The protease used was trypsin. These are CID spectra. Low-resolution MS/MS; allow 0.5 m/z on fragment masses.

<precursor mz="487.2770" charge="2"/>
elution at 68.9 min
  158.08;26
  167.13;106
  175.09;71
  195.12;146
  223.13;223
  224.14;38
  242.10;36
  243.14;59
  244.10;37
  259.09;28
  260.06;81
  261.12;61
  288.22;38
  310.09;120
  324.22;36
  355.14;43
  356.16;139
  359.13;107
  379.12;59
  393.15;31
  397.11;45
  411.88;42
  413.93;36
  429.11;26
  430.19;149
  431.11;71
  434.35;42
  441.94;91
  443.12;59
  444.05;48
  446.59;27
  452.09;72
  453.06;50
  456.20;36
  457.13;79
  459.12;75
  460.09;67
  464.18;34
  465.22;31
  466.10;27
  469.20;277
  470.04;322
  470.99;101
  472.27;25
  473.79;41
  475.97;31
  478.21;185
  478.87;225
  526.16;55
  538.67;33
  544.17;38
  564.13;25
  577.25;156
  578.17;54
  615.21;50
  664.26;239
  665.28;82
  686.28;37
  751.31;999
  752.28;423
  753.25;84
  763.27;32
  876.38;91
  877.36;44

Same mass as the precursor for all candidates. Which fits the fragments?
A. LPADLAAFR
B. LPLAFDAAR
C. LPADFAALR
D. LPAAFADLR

LPADFAALR (C). Matched ions (b and y): 7 for A, 4 for B, 11 for C and 6 for D.

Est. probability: 99%
Fragment matches: {"y1-NH3": 158.08, "y1": 175.09, "y2": 288.22, "y3": 359.13, "b4-H2O": 379.12, "b4": 397.11, "y4": 430.19, "precursor-H2O^2": 478.21, "b5-H2O": 526.16, "b5": 544.17, "y5": 577.25, "y5 M+1": 578.17, "b6": 615.21, "b7": 686.28, "y7": 763.27}